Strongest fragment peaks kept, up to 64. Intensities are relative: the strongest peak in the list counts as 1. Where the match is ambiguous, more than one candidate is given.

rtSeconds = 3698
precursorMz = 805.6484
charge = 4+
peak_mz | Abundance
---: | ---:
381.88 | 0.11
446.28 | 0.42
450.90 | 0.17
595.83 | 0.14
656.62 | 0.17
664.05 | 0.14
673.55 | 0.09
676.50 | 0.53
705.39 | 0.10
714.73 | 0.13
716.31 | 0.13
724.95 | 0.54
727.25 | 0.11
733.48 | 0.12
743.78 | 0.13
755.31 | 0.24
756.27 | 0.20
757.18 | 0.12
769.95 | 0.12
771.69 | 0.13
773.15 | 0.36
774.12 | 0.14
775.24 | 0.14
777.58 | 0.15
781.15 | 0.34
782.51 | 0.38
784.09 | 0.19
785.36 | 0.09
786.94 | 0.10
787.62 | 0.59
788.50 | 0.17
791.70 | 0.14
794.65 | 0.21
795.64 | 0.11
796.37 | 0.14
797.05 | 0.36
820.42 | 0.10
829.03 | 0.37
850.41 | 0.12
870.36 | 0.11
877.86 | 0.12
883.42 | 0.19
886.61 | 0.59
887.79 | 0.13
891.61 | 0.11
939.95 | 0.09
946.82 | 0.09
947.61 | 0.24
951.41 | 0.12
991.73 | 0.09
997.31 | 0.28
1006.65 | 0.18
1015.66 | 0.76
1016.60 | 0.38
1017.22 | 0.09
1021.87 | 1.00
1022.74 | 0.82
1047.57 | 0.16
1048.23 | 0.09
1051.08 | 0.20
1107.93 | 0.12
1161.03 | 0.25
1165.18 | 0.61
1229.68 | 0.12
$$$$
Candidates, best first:
#1 (tmt)-ASNGNARPETVTNDDEEALDEETK(tmt)R (very strong, 99%)
Formula: C125[13C]8H217N37[15N]2O53 | Monoisotopic mass: 3218.5693 Da | Precursor error: -1.5 ppm | Intensity explained: 43% | Backbone bonds with an ion: 13 of 24 | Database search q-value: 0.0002 | From protein: RNA-binding protein 25 (RBM25, P49756) | Protein's organism: Homo sapiens | Neutral mass: 3218.564 Da
Fragment matches: 381.88 -> y4^2, 891.61 -> y5, 446.28 -> y5^2, 595.83 -> y8^2, 724.95 -> y10^2, 782.51 -> y11^2, 947.61 -> y14^2, 1047.57 -> y16^2, 1161.03 -> y18^2, 450.90 -> b7^2, 664.05 -> b11^2, 714.73 -> b12^2, 771.69 -> b13^2, 829.03 -> b14^2, 886.61 -> b15^2, 951.41 -> b16^2, 1015.66 -> b17^2, 1051.08 -> b18^2, 1107.93 -> b19^2, 1165.18 -> b20^2, 883.42 -> b7-NH3, 997.31 -> y15^2 or b8, 1006.65 -> y6 or b17-H2O^2, 1229.68 -> b21^2 or y19-H2O^2

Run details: The sample material stems from Homo sapiens. The protein sample was treated with trypsin for digestion. Mass spectrometer: Orbitrap Fusion Lumos. Fragmentation method: CID. Fragment m/z values are accurate only to about 0.5.